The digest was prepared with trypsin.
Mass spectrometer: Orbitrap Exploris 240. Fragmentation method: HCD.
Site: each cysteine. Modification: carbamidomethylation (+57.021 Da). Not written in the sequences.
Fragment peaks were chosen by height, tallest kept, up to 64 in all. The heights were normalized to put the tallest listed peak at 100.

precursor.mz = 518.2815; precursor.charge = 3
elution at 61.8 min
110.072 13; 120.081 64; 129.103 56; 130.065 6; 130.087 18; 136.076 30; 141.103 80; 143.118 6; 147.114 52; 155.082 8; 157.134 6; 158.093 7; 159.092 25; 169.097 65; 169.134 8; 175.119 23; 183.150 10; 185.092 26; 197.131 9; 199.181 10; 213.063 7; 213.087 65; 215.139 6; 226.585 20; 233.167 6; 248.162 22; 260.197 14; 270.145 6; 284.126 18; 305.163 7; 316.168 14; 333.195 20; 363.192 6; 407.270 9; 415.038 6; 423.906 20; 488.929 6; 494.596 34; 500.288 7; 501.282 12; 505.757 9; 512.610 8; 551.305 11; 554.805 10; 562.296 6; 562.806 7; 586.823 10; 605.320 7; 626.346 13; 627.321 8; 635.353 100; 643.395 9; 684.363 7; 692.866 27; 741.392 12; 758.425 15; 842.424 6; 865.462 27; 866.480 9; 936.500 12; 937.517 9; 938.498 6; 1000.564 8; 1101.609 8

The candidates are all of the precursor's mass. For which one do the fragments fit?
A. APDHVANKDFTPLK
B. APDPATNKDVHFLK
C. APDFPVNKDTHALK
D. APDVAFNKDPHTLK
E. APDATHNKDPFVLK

B

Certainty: near certain, 99%
Assignments:
635.353 → y11²⁺
141.103 → a2
213.087 → internal PD
169.097 → b2
120.081 → F immonium
129.103 → y1-H2O
147.114 → y1
494.596 → y13³⁺
692.866 → y12²⁺
185.092 → internal PD-CO
423.906 → y11³⁺
130.087 → y1-NH3
284.126 → b3
758.425 → y6
260.197 → y2
626.346 → y11-H2O²⁺
110.072 → H immonium
741.392 → y13²⁺
551.305 → y9²⁺
586.823 → y10²⁺
643.395 → y5
407.270 → y3
1101.609 → y9
1000.564 → y8
684.363 → y12-NH3²⁺
270.145 → internal PAT